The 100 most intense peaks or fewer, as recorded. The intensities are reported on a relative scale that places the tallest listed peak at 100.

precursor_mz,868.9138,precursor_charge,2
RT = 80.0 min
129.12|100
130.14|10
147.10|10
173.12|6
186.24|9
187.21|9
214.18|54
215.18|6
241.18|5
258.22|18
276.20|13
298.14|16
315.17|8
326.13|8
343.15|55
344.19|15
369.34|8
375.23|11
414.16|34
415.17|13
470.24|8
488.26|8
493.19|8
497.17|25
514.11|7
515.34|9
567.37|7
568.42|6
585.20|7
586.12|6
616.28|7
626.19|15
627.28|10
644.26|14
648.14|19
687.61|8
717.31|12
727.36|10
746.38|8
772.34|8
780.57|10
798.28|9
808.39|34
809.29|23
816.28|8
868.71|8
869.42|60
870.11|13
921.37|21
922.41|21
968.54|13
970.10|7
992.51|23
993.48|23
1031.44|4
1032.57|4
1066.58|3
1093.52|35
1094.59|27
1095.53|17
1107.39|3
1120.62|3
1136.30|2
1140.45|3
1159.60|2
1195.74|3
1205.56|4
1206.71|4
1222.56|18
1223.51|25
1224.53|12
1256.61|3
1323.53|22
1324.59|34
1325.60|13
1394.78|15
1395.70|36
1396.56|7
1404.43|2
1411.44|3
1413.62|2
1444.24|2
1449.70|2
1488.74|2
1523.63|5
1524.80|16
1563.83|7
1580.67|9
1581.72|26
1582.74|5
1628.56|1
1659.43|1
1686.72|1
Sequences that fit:
1. [Carbamidomethyl]-VGEATETALC[Carbamidomethyl]C[Carbamidomethyl]LVEK (90%)
PTMs: carbamidomethylation on the N-terminus, carbamidomethylation on C10 and carbamidomethylation on C11
Molecular formula: C71H121N19O27S2
Calculated mass: 1735.8121 Da
Share of listed intensity explained: 54%
Backbone bonds with an ion: 13 of 14
Observed mass: 1735.813 Da
Order taken from the database: none
Peak annotations: 147.10 y(1), 276.20 y(2), 375.23 y(3), 488.26 y(4), 808.39 y(6), 921.37 y(7), 992.51 y(8), 1093.52 y(9), 1222.56 y(10), 1323.53 y(11), 1394.78 y(12), 1523.63 y(13), 1580.67 y(14), 214.18 b(2), 343.15 b(3), 414.16 b(4), 515.34 b(5), 644.26 b(6), 816.28 b(8), 470.24 y(4)-H2O, 1205.56 y(10)-NH3, 1563.83 y(14)-NH3, 326.13 b(3)-NH3, 497.17 b(5)-H2O, 626.19 b(6)-H2O, 727.36 b(7)-H2O, 798.28 b(8)-H2O, 129.12 a(1), 186.24 a(2), 315.17 a(3), 616.28 a(6), 717.31 a(7), 415.17 b(4) isotope, 809.29 y(6) isotope, 1094.59 y(9) isotope

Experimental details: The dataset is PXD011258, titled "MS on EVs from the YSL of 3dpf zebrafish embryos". The sample was obtained from Danio rerio. Protease for the digest: trypsin. The mass spectrometer used was LTQ Orbitrap, with HCD as the fragmentation method. MS2 resolution: low (0.5 m/z tolerance).